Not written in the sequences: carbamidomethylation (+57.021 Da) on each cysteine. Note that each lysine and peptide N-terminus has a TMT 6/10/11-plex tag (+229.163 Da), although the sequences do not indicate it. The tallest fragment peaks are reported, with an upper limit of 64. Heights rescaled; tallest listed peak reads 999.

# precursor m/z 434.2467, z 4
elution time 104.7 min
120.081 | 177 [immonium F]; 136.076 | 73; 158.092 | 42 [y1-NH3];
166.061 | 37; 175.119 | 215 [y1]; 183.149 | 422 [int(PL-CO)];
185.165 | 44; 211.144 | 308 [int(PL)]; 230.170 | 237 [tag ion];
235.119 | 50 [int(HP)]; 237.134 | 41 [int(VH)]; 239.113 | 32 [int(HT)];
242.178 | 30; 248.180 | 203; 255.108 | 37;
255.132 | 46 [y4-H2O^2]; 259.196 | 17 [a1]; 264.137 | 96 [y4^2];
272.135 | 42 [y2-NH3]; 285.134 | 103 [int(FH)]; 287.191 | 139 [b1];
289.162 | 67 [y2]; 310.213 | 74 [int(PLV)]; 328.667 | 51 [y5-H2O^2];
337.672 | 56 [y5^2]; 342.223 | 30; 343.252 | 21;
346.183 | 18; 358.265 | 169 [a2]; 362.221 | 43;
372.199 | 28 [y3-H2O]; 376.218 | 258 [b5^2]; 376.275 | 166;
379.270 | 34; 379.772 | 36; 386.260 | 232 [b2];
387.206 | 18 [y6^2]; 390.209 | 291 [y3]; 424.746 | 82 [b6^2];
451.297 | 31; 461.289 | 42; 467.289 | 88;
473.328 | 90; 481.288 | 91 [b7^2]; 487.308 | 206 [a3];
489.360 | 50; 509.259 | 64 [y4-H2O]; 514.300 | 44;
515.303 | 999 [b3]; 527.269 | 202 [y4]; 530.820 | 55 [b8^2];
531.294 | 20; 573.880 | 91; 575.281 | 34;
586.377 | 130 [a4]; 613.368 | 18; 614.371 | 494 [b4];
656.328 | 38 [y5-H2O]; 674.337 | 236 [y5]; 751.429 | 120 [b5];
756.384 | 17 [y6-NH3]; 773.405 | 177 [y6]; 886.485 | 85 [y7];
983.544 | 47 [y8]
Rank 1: GVEVHPLVFHTNR (confidence 0.99)
Theoretical neutral mass: 1732.9576 Da
Bonds covered: 12 of 12
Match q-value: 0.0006
Measured neutral mass: 1732.958 Da
Order not shown by the fragments: none

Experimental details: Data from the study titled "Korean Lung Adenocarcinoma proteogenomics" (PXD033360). Source organism: Homo sapiens. The sample: material: lung tissue; clinical group: never-smoker lung adenocarcinoma without EGFR or ALK alteration; extract: tryptic peptides, high-pH reversed-phase fraction, global proteome; fraction: 3. The protease used was trypsin. The mass spectrometer used was Q Exactive, with HCD as the fragmentation method.